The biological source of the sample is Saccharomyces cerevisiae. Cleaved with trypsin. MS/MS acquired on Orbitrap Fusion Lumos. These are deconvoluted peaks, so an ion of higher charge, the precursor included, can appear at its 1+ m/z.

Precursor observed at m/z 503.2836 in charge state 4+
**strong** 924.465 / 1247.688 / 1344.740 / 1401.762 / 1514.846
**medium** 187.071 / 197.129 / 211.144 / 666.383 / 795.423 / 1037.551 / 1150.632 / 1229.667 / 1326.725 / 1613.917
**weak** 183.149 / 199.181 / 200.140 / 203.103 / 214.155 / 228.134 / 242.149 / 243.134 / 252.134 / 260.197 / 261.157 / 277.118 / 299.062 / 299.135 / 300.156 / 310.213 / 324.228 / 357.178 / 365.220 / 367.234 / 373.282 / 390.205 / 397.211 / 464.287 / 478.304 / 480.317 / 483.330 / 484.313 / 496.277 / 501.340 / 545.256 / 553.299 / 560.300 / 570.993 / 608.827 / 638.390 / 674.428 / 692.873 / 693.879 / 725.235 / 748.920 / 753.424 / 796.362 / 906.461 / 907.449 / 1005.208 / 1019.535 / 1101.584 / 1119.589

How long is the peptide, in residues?
19 residues long.

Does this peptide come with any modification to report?
The answer is no.

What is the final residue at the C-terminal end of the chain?
Lysine, symbol K.

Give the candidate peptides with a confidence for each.
GELPVLGPPLIEGSRPNHK
Posterior probability: 0.99

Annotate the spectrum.
internal LP-CO 183.149 | b2+ 187.071 | internal PV 197.129 | internal LP 211.144 | internal EL 243.134 | internal GPP 252.134 | b3+ 300.156 | internal LPV 310.213 | internal PLI 324.228 | internal LGPP 365.220 | internal PVLG 367.234 | b4+ 397.211 | internal PVLGP 464.287 | b5+ 496.277 | y16+++ 570.993 | a7+ 638.390 | b7+ 666.383 | y13-NH3++ 692.873 | y14-H2O++ 748.920 | y7+ 795.423 | y8-H2O+ 906.461 | y8+ 924.465 | y9-H2O+ 1019.535 | y9+ 1037.551 | y10+ 1150.632 | y11-H2O+ 1229.667 | y11+ 1247.688 | y12-H2O+ 1326.725 | y12+ 1344.740 | y13+ 1401.762 | y14+ 1514.846 | y15+ 1613.917

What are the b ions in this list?
b2, b3, b4, b5 and b7.

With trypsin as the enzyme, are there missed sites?
No, none.